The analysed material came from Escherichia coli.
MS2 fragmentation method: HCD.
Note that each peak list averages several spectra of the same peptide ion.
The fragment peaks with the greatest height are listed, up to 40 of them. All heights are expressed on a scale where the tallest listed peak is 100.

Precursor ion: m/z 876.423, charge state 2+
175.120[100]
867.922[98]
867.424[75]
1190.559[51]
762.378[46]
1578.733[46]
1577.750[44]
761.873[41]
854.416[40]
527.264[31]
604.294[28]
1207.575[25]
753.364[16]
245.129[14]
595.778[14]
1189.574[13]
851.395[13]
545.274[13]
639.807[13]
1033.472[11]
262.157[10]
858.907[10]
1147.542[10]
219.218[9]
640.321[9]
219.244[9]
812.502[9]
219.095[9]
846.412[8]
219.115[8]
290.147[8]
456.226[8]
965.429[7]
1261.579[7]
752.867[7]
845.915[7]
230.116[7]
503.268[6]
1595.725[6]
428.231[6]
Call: AGTPFAPGANPMHGRDR
Confidence: confident
Modified residues: none
Monoisotopic mass: 1750.8322 Da
Explained intensity: 84%
Protein match: PFL-like enzyme TdcE (tdcE, P42632)
Position in protein: 630-646
Organism: Escherichia coli
Stretches of unproven order: A1-T3, P4-F5, P7-G8, A9-M12, G14-R15
Ion assignments: y1 = 175.120 | internal FA = 219.115 | b3 = 230.116 | internal PF = 245.129 | y2 = 290.147 | y3-18 = 428.231 | b5-18 = 456.226 | y4 = 503.268 | y9^2 = 527.264 | b6 = 545.274 | y11-17^2 = 595.778 | y11^2 = 604.294 | y12^2 = 639.807 | y5 = 640.321 | y14-18^2 = 752.867 | y6-18 = 753.364 | y14^2 = 761.873 | y14^2 M+1 = 762.378 | y7-17 = 851.395 | precursor-18^2 = 867.424 | precursor-17^2 = 867.922 | y8-17 = 965.429 | y11-18 = 1189.574 | y11-17 = 1190.559 | y11 = 1207.575 | y12-17 = 1261.579 | b16 = 1577.750 | b16 M+1 = 1578.733